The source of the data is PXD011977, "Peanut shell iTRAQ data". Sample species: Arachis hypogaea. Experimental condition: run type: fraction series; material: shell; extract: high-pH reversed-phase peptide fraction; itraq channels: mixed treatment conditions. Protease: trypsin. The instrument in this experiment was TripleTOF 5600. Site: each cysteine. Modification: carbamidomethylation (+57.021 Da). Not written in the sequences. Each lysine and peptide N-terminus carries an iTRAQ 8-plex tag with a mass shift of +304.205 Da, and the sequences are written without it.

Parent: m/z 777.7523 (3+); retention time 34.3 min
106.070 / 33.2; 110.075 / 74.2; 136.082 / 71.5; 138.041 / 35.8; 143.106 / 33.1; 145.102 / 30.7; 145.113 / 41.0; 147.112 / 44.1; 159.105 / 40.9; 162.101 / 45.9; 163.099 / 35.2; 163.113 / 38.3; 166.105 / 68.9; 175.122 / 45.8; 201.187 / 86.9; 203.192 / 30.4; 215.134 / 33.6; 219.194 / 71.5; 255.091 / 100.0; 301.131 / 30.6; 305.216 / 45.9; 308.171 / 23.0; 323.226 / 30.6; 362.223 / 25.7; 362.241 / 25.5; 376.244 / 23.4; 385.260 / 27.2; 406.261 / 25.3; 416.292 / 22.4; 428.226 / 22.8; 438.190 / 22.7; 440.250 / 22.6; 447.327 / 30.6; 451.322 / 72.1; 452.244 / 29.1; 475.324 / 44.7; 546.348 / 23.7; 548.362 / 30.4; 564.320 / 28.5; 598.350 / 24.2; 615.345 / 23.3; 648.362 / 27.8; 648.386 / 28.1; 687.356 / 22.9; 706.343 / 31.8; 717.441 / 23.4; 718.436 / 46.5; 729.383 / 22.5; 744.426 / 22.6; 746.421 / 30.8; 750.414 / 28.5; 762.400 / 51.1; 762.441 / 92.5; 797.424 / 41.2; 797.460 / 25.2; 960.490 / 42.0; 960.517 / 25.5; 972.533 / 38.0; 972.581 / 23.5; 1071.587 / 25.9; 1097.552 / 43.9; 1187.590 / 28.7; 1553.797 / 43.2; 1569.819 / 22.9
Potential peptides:
  GLATDPLVYHYLMLGHAR (prob. 0.99)
Theoretical neutral mass: 2330.2512 Da
Precursor error: -6.9 ppm
Matched intensity: 24%
Interpreted peaks: 110.075: imm. H, 175.122: y1, 305.216: cleaved tag, 362.241: b1, 440.250: y4, 447.327: a2, 475.324: b2, 546.348: b3, 744.426: b5-H2O, 762.441: b5, 797.460: y7, 960.517: y8, 972.581: b7, 1097.552: y9, 1569.819: y13